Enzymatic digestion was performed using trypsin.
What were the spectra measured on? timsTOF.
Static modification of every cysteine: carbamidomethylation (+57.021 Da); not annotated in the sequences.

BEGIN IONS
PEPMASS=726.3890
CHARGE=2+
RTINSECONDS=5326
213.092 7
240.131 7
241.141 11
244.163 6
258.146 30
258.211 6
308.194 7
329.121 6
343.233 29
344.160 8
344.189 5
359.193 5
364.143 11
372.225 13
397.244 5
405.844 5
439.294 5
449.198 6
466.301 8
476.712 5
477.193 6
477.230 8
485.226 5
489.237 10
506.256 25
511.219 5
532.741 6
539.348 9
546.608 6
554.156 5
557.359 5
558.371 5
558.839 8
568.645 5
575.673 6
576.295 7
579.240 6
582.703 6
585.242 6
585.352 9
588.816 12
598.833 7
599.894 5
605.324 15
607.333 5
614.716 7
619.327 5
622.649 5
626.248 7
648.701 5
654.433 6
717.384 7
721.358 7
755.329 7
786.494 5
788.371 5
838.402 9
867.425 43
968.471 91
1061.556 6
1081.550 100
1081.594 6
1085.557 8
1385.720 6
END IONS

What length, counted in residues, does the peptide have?
Its length is 13 residues.

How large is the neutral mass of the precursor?
The neutral mass is 1450.763 Da, from (m/z − 1.00728) × 2.

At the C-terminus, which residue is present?
Lysine, K.

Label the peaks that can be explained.
b3-18: 240.131
y2: 244.163
b3: 258.146
b5-18: 466.301
internal FDVD: 477.193
internal ITFD: 477.230
y4-17: 489.237
y4: 506.256
a6: 557.359
b6: 585.352
y10-18^2: 588.816
y5: 605.324
parent-18^2: 717.384
y7: 867.425
y8: 968.471
b10: 1061.556
y9: 1081.550

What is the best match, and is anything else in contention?
GSLIITFDVDFPK [almost certain]

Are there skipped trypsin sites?
Zero.

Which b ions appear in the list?
b3, b6 and b10.